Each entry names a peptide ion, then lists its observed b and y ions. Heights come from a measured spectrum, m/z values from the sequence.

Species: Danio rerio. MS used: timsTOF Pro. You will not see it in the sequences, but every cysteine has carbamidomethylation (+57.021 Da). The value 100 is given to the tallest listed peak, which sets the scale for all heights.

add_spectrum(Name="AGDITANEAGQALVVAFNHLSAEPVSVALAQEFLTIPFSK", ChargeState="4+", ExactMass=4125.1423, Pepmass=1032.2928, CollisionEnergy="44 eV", peaks=[(234.145, 38, "y2"), (357.177, 31, "b4"), (381.213, 94, "y3"), (458.225, 26, "b5"), (478.266, 100, "y4"), (529.262, 37, "b6"), (541.300, 10, "y9²⁺"), (591.350, 41, "y5"), (605.329, 9, "y10²⁺"), (640.848, 38, "y11²⁺"), (643.305, 21, "b7"), (692.398, 46, "y6"), (697.390, 52, "y12²⁺"), (772.347, 44, "b8"), (805.482, 39, "y7"), (825.959, 11, "y15²⁺"), (843.384, 24, "b9"), (900.406, 10, "b10"), (952.550, 21, "y8"), (997.010, 44, "b20²⁺"), (1028.464, 39, "b11"), (1040.526, 13, "b21²⁺"), (1076.045, 39, "b22²⁺"), (1081.593, 28, "y9"), (1099.501, 29, "b12"), (1140.566, 9, "b23²⁺"), (1189.093, 20, "b24²⁺"), (1192.647, 62, "y22²⁺"), (1209.651, 9, "y10"), (1212.585, 39, "b13"), (1238.627, 9, "b25²⁺"), (1280.688, 39, "y11"), (1331.677, 21, "b27²⁺"), (1367.196, 9, "b28²⁺"), (1410.722, 10, "b15"), (1423.738, 20, "b29²⁺"), (1459.256, 31, "b30²⁺")])

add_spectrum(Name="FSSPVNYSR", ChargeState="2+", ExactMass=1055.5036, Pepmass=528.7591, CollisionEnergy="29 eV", peaks=[(425.214, 22, "y3"), (539.257, 100, "y4"), (638.326, 49, "y5"), (735.378, 72, "y6"), (822.410, 66, "y7"), (909.442, 85, "y8")])

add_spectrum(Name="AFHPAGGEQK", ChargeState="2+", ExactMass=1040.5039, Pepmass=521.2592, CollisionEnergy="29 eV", peaks=[(275.171, 28, "y2"), (356.172, 100, "b3"), (404.214, 15, "y3"), (453.224, 32, "b4"), (461.235, 24, "y4"), (518.257, 41, "y5"), (524.262, 7, "b5"), (589.294, 32, "y6"), (638.305, 18, "b7"), (686.347, 36, "y7"), (767.347, 29, "b8"), (823.406, 9, "y8"), (895.406, 19, "b9")])